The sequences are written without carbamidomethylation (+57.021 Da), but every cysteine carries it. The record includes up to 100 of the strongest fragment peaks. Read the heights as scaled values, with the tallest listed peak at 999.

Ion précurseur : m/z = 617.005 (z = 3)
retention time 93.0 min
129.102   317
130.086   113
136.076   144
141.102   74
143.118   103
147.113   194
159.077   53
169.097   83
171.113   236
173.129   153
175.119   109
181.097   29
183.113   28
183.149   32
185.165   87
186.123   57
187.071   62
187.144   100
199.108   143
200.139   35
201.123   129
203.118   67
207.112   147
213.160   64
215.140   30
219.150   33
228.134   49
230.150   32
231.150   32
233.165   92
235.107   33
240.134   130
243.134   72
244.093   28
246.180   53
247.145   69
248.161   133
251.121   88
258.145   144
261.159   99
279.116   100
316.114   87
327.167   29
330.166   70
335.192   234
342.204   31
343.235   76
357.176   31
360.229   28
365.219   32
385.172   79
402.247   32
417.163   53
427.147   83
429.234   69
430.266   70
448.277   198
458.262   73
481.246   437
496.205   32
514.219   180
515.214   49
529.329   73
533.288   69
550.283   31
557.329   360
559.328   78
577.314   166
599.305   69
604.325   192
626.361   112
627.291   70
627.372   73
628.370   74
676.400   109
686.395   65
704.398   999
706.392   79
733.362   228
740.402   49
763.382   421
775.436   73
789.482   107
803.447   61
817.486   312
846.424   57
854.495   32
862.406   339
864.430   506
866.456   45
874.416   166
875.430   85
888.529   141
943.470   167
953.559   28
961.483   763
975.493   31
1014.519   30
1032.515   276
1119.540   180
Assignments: 147.113 (y1), 248.161 (y2), 335.192 (y3), 448.277 (y4), 577.314 (y5), 763.382 (y7), 864.430 (y8), 961.483 (y9), 481.246 (y9²⁺), 1032.515 (y10), 458.262 (b4), 557.329 (b5), 704.398 (b6), 817.486 (b7), 129.102 (y1-H2O), 130.086 (y1-NH3), 230.150 (y2-H2O), 430.266 (y4-H2O), 846.424 (y8-H2O), 943.470 (y9-H2O), 1014.519 (y10-H2O), 199.108 (b2-NH3), 327.167 (b3-H2O), 686.395 (b6-H2O), 676.400 (a6), 789.482 (a7), 141.102 (internal AP-CO), 159.077 (internal TG), 169.097 (internal AP), 173.129 (internal IS-CO), 183.113 (internal IS-H2O), 185.165 (internal IV-CO), 187.071 (internal GE), 201.123 (internal IS), 213.160 (internal IV), 215.140 (internal EI-CO), 219.150 (internal VF-CO), 233.165 (internal FI-CO), 243.134 (internal EI), 247.145 (internal VF), 261.159 (internal FI), 316.114 (internal GEE), 330.166 (internal SEI), 342.204 (internal EIV), 360.229 (internal IVF), 385.172 (internal PTGE), 417.163 (internal TGEE), 429.234 (internal SEIV), 514.219 (internal PTGEE)
Proposed peptides:
1. KSEIVFIAPTGEEISTK [99%]
Modified residues: none
Theoretical neutral mass: 1847.9880 Da
Explained intensity: 64%
Bonds covered: 12 of 16
Protein match: MBD domain-containing protein (LOC100776785, C6TKN4)
Species: Glycine max
Order not shown by the fragments: K1-I4, G11-E12

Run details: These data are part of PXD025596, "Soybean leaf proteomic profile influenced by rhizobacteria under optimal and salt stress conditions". Taxonomy: Glycine max. Experimental condition: material: leaf; setting: growth chamber, vermiculite; time: 28 days after planting. Proteins were subjected to digestion with trypsin. Note that the instrument was Q Exactive HF.